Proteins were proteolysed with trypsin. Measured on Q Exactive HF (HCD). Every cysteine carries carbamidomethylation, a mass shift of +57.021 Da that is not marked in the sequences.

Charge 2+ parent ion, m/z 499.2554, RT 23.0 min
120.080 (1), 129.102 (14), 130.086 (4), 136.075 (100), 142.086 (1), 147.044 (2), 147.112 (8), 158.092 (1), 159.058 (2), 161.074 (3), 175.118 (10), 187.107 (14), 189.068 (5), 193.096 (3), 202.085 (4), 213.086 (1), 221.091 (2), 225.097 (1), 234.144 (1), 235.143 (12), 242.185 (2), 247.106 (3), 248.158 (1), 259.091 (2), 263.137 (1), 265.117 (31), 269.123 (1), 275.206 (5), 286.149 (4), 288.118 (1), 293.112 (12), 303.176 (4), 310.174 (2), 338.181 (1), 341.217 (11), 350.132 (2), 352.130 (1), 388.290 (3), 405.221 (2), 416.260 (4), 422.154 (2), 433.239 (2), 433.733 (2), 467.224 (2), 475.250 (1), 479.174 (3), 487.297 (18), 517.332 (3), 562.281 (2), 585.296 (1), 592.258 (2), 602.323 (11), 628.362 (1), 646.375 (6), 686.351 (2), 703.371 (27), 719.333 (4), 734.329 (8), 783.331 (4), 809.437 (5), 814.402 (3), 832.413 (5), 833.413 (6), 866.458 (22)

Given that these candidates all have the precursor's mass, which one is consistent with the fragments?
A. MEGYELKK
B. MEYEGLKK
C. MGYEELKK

Option C.

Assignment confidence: 0.99
Peaks accounted for: 136.075 = Imm-Y; 866.458 = y7; 129.102 = y1-H2O; 147.112 = y1; 646.375 = y5; 809.437 = y6; 189.068 = b2; 275.206 = y2; 130.086 = y1-NH3; 517.332 = y4; 479.174 = internal GYEE; 161.074 = a2; 388.290 = y3; 422.154 = internal YEE; 433.733 = y7++; 405.221 = y6++; 350.132 = internal GYE; 628.362 = y5-H2O; 352.130 = b3
Apparently also in the isolation window: YETDAIQR (2+, m/z 498.24): 175.118 = y1; 293.112 = b2; 303.176 = y2; 416.260 = y3; 487.297 = y4; 602.323 = y5; 703.371 = y6; 832.413 = y7